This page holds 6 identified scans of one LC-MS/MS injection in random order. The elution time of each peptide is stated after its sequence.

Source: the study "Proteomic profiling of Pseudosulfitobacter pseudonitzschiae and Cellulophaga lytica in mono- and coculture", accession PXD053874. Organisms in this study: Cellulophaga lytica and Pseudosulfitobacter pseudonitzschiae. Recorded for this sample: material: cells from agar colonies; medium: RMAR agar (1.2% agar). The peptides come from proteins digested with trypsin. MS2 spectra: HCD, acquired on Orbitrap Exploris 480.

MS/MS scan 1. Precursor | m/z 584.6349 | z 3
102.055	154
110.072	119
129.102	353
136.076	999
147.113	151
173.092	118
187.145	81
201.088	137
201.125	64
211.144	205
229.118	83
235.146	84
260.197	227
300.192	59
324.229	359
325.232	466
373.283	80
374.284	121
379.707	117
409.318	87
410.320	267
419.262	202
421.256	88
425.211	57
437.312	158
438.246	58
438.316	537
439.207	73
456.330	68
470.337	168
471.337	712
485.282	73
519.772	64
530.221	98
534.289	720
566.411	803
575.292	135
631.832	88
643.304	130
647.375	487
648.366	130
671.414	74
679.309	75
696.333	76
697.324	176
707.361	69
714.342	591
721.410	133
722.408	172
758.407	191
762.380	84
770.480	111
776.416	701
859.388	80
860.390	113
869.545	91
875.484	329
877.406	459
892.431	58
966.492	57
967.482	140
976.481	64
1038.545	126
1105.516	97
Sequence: DNKGDLAYVEIN[Deamidated]GSKK
ID confidence: 0.99
Identified fragments:
102.055 imm E
129.102 y1-H2O
136.076 imm Y
147.113 y1
201.125 int DL-CO
229.118 int DL
379.707 y7-H2O²⁺
419.262 y4
438.246 y8²⁺
439.207 b8²⁺
519.772 y9²⁺
530.221 b5
534.289 y5
643.304 b6
647.375 y6
696.333 b7-H2O
714.342 b7
758.407 y7-H2O
776.416 y7
859.388 b8-H2O
875.484 y8
877.406 b8
976.481 b9
1038.545 y9
1105.516 b10
Retention time: 21.2 min

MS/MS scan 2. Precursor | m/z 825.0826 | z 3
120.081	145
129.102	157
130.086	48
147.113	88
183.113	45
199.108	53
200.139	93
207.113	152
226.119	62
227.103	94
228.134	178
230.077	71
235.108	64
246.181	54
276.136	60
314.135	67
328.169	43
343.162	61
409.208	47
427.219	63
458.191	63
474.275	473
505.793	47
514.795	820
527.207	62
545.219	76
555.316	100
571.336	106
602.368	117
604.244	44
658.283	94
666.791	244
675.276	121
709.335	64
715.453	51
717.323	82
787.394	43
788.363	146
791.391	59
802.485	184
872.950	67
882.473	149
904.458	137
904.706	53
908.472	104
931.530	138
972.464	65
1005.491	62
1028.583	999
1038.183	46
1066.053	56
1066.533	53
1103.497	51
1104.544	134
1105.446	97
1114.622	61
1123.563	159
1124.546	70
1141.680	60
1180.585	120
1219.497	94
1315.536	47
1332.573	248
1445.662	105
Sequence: INDDSIAKDMNDLPESLKPMVK
ID confidence: 0.99
Identified fragments:
129.102 y1-H2O
130.086 y1-NH3
147.113 y1
199.108 int PE-CO
200.139 a2
227.103 int PE
228.134 b2
230.077 int ND
246.181 y2
314.135 int PES
328.169 int PMV
343.162 b3
427.219 int LPES
458.191 b4
474.275 y4
505.793 y9-H2O²⁺
514.795 y9²⁺
527.207 b5-H2O
545.219 b5
555.316 int PESLK
571.336 y10²⁺
602.368 y5
658.283 b12-NH3²⁺
666.791 b12²⁺
715.453 y6
787.394 y21³⁺
802.485 y7
872.950 y15²⁺
908.472 y16²⁺
931.530 y8
972.464 b9
1028.583 y9
1066.053 y19²⁺
1103.497 b10
1123.563 y20²⁺
1141.680 y10
1180.585 y21²⁺
1315.536 b12-NH3
1332.573 b12
1445.662 b13
Retention time: 33.0 min

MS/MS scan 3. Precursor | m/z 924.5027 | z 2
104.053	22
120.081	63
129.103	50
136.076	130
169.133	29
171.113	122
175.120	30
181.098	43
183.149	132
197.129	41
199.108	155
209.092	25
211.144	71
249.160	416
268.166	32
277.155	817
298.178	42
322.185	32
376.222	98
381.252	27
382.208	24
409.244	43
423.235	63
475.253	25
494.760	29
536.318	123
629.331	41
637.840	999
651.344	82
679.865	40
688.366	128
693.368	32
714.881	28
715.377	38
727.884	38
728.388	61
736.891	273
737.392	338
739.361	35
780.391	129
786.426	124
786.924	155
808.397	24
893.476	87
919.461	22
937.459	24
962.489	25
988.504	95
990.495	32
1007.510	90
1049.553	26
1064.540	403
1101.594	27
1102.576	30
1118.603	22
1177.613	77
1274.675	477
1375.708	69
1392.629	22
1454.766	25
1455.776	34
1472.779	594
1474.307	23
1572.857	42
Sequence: YLVPTPIGNLEDITFR
ID confidence: 0.99
Identified fragments:
120.081 imm F
136.076 imm Y
169.133 int VP-CO
171.113 int IG
175.120 y1
181.098 int PT-H2O
183.149 int PI-CO
197.129 int VP
199.108 int PT
211.144 int PI
249.160 a2
268.166 int PIG
277.155 b2
298.178 int VPT
322.185 y2
376.222 b3
382.208 int PIGN
409.244 int PTPI
423.235 y3
536.318 y4
629.331 y11-NH3²⁺
637.840 y11²⁺
651.344 y5
688.366 y12²⁺
727.884 y13-H2O²⁺
728.388 y13-H2O²⁺ iso1
736.891 y13²⁺
737.392 y13²⁺ iso1
780.391 y6
786.426 y14²⁺
786.924 y14²⁺ iso1
893.476 y7
990.495 y8-NH3
1007.510 y8
1064.540 y9
1177.613 y10
1274.675 y11
1375.708 y12
1454.766 y13-H2O
1455.776 y13-H2O iso1
1472.779 y13
Retention time: 46.6 min

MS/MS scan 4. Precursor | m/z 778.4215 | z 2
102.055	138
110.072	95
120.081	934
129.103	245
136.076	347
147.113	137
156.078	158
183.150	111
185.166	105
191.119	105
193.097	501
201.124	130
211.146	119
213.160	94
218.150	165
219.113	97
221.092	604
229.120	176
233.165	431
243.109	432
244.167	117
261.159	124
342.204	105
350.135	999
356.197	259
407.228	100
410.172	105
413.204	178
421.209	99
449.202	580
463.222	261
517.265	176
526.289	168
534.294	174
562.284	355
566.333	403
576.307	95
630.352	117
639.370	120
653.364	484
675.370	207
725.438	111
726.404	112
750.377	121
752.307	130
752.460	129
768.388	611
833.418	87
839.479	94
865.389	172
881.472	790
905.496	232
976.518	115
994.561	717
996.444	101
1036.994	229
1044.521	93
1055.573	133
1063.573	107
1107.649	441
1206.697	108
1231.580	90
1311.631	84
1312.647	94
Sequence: GYEVLLLDSPIISH
ID confidence: 0.99
Identified fragments:
102.055 imm E
110.072 imm H
136.076 imm Y
156.078 y1
183.150 int PI-CO
185.166 int VL-CO
193.097 a2
201.124 int IS
211.146 int PI
213.160 int VL
221.092 b2
229.120 int EV
243.109 y2
342.204 int EVL
350.135 b3
356.197 y3
413.204 int LDSP
421.209 a4
449.202 b4
534.294 a5
562.284 b5
566.333 y5
653.364 y6
675.370 b6
750.377 y7-H2O
768.388 y7
881.472 y8
994.561 y9
1107.649 y10
1206.697 y11
Retention time: 44.0 min

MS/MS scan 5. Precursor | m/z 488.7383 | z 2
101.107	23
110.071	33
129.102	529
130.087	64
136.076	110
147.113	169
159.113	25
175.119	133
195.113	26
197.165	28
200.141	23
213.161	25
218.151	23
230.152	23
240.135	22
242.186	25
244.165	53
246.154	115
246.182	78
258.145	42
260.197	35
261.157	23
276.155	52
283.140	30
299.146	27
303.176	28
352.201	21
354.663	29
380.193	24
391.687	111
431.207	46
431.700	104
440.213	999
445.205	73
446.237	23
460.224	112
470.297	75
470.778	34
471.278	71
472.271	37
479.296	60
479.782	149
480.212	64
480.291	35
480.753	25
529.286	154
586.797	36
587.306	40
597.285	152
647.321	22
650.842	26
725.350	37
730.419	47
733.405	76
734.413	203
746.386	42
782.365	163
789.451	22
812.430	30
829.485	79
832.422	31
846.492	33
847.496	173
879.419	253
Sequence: PPGQHGNNR
ID confidence: 0.99
Identified fragments:
110.071 imm H
175.119 y1
195.113 b2
283.140 int PGQ
299.146 y5²⁺
354.663 y6-NH3²⁺
380.193 b4
391.687 y7²⁺
431.700 y8-NH3²⁺
440.213 y8²⁺
460.224 y4
597.285 y5
725.350 y6
782.365 y7
879.419 y8
Retention time: 7.7 min

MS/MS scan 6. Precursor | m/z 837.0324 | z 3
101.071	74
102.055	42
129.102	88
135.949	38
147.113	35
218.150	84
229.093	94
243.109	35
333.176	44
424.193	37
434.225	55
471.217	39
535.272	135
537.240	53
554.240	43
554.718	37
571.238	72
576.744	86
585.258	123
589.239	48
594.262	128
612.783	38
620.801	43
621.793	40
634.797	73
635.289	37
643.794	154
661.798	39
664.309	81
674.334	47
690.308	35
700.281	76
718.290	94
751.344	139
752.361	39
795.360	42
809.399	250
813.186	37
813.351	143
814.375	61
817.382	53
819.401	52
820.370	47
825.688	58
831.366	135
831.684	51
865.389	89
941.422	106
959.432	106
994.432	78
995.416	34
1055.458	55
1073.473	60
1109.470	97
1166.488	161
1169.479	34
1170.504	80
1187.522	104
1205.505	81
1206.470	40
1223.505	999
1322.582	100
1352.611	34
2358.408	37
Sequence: EDSKEELQNNVGGDENSETTDAK
ID confidence: 0.99
Identified fragments:
101.071 imm Q
102.055 a1
129.102 y1-H2O
147.113 y1
218.150 y2
229.093 int NN
243.109 int QN
333.176 y3
424.193 y8-H2O²⁺
434.225 y4
471.217 b8-H2O²⁺
535.272 y5
537.240 b9²⁺
571.238 b5-H2O
585.258 b10-H2O²⁺
589.239 b5
594.262 b10²⁺
634.797 b11-H2O²⁺
635.289 b11-NH3²⁺
643.794 b11²⁺
661.798 y13²⁺
664.309 y6
700.281 b6-H2O
718.290 b6
751.344 y7
813.351 b7-H2O
831.366 b7
865.389 y8
941.422 b8-H2O
959.432 b8
994.432 y9
1055.458 b9-H2O
1073.473 b9
1109.470 y10
1166.488 y11
1170.504 b10-NH3
1187.522 b10
1205.505 y12-H2O
1206.470 y12-NH3
1223.505 y12
1322.582 y13
Retention time: 13.4 min